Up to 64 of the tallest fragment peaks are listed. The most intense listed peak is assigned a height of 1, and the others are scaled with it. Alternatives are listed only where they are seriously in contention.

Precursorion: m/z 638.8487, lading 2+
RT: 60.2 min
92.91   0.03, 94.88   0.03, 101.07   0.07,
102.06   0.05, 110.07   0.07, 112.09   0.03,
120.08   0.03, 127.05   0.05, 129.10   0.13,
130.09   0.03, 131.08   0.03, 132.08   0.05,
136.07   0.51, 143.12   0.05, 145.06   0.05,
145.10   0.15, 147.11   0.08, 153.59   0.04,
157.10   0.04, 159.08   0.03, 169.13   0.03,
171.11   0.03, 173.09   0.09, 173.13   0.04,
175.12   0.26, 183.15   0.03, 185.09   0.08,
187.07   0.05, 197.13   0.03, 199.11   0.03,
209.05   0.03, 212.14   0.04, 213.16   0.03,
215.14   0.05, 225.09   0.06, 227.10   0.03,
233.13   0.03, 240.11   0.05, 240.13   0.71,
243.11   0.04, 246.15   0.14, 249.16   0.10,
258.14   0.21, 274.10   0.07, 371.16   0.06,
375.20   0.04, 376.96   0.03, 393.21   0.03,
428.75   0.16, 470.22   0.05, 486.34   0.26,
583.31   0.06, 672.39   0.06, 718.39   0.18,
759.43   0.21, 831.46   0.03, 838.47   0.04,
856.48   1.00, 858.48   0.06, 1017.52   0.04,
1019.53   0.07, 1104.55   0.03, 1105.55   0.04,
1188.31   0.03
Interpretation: GSLYPSADVLVR (very high, 99%)
Modifications: none; Calculated mass: 1275.6823 Da; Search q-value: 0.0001; From protein: HTH cro/C1-type domain-containing protein (NITMOv2_1394, A0A0K2GA19); Residues: 38-49; Protein's organism: Nitrospira moscoviensis
Ions assigned: 175.12: y1; 486.34: y4; 672.39: y6; 759.43: y7; 856.48: y8; 428.75: y8^2; 145.06: b2; 258.14: b3; 838.47: y8-18; 127.05: b2-18; 240.13: b3-18; 131.08: SA-28 internal; 157.10: PS-28 internal; 159.08: SA internal; 185.09: PS internal; 187.07: AD internal; 213.16: VL internal; 274.10: SAD internal; 371.16: PSAD internal; 470.22: PSADV internal; 583.31: PSADVL internal; 112.09: R-17 immonium; 136.07: Y immonium

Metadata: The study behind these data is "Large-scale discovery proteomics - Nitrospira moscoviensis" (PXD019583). Sample: Nitrospira moscoviensis. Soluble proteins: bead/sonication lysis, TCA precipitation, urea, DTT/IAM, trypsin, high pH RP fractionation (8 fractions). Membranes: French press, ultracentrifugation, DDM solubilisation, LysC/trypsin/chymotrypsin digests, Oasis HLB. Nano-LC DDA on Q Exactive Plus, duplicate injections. Sample details: run type: fraction series; strain: M-1; genome: NZ_CP011801.1; material: cells; medium: NOB mineral salts medium with nitrite; setting: membrane bioreactor, steady state; extract: soluble protein fraction, high pH reversed-phase fractionated; fraction: high pH fraction 4. The proteins were cleaved with trypsin.